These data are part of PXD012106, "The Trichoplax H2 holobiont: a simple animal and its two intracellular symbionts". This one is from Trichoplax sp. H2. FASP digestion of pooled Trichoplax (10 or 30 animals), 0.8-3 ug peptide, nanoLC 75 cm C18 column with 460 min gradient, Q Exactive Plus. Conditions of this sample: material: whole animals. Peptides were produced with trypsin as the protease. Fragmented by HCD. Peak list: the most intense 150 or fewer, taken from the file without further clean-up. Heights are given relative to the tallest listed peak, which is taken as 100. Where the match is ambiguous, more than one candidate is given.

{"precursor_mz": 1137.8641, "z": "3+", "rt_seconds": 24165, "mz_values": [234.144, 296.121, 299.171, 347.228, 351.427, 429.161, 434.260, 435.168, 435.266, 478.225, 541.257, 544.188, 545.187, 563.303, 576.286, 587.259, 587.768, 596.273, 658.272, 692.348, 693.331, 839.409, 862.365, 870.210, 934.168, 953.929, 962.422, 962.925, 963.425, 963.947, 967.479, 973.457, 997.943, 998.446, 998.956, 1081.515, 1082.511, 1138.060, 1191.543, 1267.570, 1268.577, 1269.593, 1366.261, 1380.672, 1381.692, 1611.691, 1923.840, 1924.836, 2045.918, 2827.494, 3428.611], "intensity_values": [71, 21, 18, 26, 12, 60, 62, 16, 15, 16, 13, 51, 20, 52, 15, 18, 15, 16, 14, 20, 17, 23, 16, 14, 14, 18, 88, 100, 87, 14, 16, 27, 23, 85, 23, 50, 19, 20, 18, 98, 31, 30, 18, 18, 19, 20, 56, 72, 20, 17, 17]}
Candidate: VQADDPISFMSIIAPSEDDLGENQFEESLSK, 0.99
Error: -0.2 ppm
Share of listed intensity explained: 70%
Cleavages seen: 15 of 30
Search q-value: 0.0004
Protein match: Coatomer subunit beta (TRIADDRAFT_22765, B3RRM9)
Location: 674-704
Precursor neutral mass: 3410.570 Da
Interpreted peaks: 234.14 y2 | 299.17 b3 | 347.23 y3 | 429.16 int PSED | 434.26 y4 | 435.27 y4 iso1 | 541.26 y9(2+) | 544.19 int PSEDD | 545.19 int PSEDD iso1 | 563.30 y5 | 576.29 int PISFM | 692.35 y6 | 839.41 y7 | 962.42 y17(2+) | 962.93 y17(2+) iso1 | 963.43 y17(2+) iso2 | 967.48 y8 | 973.46 b9 | 997.94 y18(2+) | 1081.52 y9 | 1082.51 y9 iso1 | 1191.54 b11 | 1267.57 y11 | 1268.58 y11 iso1 | 1380.67 y12 | 1923.84 y17 | 1924.84 y17 iso1